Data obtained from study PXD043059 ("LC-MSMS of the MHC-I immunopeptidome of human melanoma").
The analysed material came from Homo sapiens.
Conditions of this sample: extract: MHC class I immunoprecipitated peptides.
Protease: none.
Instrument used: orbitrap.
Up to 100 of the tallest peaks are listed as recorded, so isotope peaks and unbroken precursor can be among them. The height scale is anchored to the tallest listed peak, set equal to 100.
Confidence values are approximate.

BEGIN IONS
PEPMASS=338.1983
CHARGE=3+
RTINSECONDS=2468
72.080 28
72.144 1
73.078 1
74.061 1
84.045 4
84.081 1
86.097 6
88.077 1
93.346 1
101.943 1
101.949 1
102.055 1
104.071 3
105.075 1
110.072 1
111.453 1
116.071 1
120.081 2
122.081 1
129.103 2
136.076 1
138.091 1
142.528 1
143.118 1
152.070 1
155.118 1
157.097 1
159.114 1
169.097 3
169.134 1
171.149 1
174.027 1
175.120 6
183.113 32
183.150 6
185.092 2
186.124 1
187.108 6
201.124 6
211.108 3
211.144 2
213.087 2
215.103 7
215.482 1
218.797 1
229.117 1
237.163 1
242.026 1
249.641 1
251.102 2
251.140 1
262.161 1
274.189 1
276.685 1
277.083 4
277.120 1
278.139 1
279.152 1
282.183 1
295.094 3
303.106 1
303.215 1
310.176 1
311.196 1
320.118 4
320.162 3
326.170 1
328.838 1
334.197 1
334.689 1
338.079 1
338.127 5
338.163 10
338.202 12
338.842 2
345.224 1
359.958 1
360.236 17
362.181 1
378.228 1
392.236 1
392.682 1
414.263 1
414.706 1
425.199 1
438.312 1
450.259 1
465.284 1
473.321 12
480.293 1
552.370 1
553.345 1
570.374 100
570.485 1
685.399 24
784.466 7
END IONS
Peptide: EVVDPLGKR
Certainty: very high, 99%
Other contenders: none found
Modifications: none
Source protein: DENN domain-containing protein 4C (DENND4C, Q5VZ89)
Position in protein: 1669-1677
Organism: Homo sapiens
Order not fixed by the main ion series: E1-V2
Fragment matches:
| m/z | ion |
|---|---|
| 570.374 | y5 |
| 72.080 | imm V |
| 685.399 | y6 |
| 360.236 | y3 |
| 473.321 | y4 |
| 215.103 | internal-VD |
| 784.466 | y7 |
| 86.097 | imm L/I |
| 201.124 | a2 |
| 175.120 | y1 |
| 187.108 | internal-VD-CO |
| 183.150 | internal-PL-CO |
| 84.045 | imm E-H2O |
| 211.108 | b2-H2O |
| 211.144 | internal-PL |
| 185.092 | internal-DP-CO |
| 213.087 | internal-DP |
| 237.163 | y4^2 |
| 102.055 | a1 |
| 334.197 | y6-H2O^2 |
| 84.081 | imm K-NH3 |
| 186.124 | internal-GK |
| 334.689 | y6-NH3^2 |
| 262.161 | y7^3 |
| 553.345 | y5-NH3 |
| 229.117 | b2 |
| 303.215 | y2 |
| 326.170 | internal-DPL |
| 425.199 | b4-H2O |
| 310.176 | b3-H2O |